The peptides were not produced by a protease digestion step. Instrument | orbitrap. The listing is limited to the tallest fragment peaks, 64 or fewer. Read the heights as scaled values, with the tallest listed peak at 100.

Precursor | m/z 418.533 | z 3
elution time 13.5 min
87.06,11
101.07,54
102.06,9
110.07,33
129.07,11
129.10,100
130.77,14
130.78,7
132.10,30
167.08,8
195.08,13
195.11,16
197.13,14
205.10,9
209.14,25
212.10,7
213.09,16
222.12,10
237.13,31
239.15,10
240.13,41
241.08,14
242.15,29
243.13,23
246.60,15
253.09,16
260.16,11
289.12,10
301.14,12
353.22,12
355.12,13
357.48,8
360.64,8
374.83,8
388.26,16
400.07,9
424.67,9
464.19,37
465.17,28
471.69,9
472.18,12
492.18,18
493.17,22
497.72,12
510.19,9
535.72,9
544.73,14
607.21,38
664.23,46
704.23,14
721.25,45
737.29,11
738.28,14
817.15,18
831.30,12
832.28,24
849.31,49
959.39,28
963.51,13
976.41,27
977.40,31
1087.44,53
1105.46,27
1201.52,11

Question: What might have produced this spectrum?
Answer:
1. QEDHNGGQKQL: near certain, 99%

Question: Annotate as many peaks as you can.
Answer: [(132.10, "y1+"), (260.16, "y2+"), (388.26, "y3+"), (510.19, "b4+"), (738.28, "b7+"), (497.72, "b9++"), (242.15, "y2-H2O+"), (243.13, "y2-NH3+"), (241.08, "b2-NH3+"), (355.12, "b3-H2O+"), (492.18, "b4-H2O+"), (493.17, "b4-NH3+"), (246.60, "b4-H2O++"), (607.21, "b5-NH3+"), (664.23, "b6-NH3+"), (721.25, "b7-NH3+"), (360.64, "b7-H2O++"), (849.31, "b8-NH3+"), (424.67, "b8-H2O++"), (977.40, "b9-NH3+"), (1105.46, "b10-NH3+"), (101.07, "a1+"), (253.09, "internal DH"), (87.06, "immonium N"), (102.06, "immonium E"), (110.07, "immonium H")]

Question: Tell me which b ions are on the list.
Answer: b4, b7 and b9.

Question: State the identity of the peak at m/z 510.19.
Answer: m/z 510.19 is labelled b4+, which refers to the first 4 residues (QEDH), charge 1+.

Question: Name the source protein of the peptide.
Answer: Integrin beta-2 (ITGB2, P05107), residues 88 to 98.

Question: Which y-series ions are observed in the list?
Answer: y1, y2 and y3.